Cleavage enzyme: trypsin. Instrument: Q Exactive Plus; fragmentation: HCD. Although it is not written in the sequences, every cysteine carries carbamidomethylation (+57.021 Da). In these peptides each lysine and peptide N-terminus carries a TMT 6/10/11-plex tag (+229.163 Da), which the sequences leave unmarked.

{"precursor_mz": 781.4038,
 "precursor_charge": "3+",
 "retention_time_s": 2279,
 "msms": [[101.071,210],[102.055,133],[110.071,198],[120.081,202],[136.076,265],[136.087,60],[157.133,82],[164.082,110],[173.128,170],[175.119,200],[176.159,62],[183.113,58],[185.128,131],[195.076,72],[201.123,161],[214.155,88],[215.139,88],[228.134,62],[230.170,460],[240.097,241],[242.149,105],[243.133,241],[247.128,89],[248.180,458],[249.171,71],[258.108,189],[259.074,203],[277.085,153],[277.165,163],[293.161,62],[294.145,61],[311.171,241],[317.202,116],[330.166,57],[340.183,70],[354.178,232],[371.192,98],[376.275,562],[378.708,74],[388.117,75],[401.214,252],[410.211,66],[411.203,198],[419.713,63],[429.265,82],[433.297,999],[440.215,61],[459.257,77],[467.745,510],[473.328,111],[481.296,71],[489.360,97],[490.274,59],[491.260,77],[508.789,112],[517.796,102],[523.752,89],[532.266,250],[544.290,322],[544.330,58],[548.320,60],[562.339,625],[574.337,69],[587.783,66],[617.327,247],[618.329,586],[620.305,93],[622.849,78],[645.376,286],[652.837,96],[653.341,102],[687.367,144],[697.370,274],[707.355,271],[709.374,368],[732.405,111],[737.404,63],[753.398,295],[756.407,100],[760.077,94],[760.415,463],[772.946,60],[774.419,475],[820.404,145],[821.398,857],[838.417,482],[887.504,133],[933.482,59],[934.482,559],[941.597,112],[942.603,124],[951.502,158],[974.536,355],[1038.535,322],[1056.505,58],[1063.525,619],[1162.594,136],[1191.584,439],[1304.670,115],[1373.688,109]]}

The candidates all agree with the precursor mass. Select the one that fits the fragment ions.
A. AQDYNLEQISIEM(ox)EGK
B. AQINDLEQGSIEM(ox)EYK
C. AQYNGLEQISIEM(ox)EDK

A: AQDYNLEQISIEM(ox)EGK.

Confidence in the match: near certain, 99%
Peak assignments:
mz,ion
433.30,y2
821.40,b5
562.34,y3
1063.53,b7
376.28,y1
934.48,b6
467.75,y6-NH3++
838.42,y5
774.42,y5-CH4SO
230.17,tag ion
1191.58,b8
709.37,y4
974.54,y7-CH4SO
544.29,b3
1038.54,y7
645.38,y4-CH4SO
707.36,b4
136.08,immonium Y
240.10,internal EQ-H2O
243.13,internal LE
101.07,immonium Q
259.07,internal EM(ox)-H2O
411.20,y5-NH3++
258.11,internal EQ
173.13,internal IS-CO
201.12,internal IS
951.50,y6
277.09,internal EM(ox)
820.40,y5-H2O
887.50,y6-CH4SO
102.06,immonium E
1304.67,b9
1373.69,b10-H2O
242.15,internal QI
371.19,internal LEQ
214.16,internal QI-CO
215.14,internal LE-CO
429.27,b2
419.71,y5++
228.13,internal NL
933.48,y6-H2O
544.33,y3-H2O
183.11,internal IS-H2O
330.17,internal SIE